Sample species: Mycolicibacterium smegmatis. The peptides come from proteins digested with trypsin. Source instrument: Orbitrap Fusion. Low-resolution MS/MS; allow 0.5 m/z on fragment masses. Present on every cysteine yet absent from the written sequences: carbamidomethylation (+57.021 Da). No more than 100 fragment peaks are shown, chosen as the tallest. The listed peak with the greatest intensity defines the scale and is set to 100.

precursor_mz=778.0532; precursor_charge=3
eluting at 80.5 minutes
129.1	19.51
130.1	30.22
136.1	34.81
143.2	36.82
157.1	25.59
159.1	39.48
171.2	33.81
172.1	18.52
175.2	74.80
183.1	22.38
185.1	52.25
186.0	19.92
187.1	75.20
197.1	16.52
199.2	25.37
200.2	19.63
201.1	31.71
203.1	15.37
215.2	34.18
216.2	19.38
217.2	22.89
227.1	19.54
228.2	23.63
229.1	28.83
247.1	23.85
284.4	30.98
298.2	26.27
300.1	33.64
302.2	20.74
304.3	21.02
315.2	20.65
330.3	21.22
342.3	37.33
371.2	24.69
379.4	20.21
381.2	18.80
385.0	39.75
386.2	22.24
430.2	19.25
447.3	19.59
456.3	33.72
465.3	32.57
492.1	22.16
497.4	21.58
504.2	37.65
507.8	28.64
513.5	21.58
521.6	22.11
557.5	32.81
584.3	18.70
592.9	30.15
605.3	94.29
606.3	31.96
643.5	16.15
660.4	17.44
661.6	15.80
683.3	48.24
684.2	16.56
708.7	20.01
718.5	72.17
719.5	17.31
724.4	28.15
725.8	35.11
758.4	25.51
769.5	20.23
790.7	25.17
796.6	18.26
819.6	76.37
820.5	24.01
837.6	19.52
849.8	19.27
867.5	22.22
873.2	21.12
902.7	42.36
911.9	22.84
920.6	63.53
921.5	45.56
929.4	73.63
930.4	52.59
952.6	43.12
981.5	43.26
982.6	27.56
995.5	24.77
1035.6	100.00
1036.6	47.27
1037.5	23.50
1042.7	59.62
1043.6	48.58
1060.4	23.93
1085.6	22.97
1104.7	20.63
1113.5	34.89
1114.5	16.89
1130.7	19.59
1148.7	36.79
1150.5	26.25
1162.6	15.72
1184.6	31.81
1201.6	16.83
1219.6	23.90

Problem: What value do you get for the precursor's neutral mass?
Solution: With 1.00728 as the proton mass, (m/z − 1.00728) × 3 = 2331.138 Da.

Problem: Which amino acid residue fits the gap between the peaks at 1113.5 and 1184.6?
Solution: Peak-to-peak difference 71.1; matches alanine (A), residue mass 71.0.

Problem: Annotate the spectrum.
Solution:
y9	1035.6
y5	605.3
y7	819.6
y1	175.2
b8	929.4
y6	718.5
y8	920.6
b8 M+1	930.4
y9 M+1	1036.6
y8 M+1	921.5
y4	504.2
y10	1148.7
b10	1113.5
b10++	557.5
b8++	465.3
y5 M+1	606.3
b11	1184.6
b11++	592.9
b2-H2O	229.1
y7 M+1	820.5
y11	1219.6
b2	247.1
y2	304.3
y10-H2O	1130.7
y6 M+1	719.5
b10 M+1	1114.5

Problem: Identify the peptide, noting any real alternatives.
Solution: MDPDRQADIAALDTTLTTVER [high, 99%]

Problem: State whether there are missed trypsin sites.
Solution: The peptide has 1, after R5.

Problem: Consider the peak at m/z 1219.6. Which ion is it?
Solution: The peak at m/z 1219.6 comes from y11, that is, the last 11 residues (ALDTTLTTVER), charge 1+.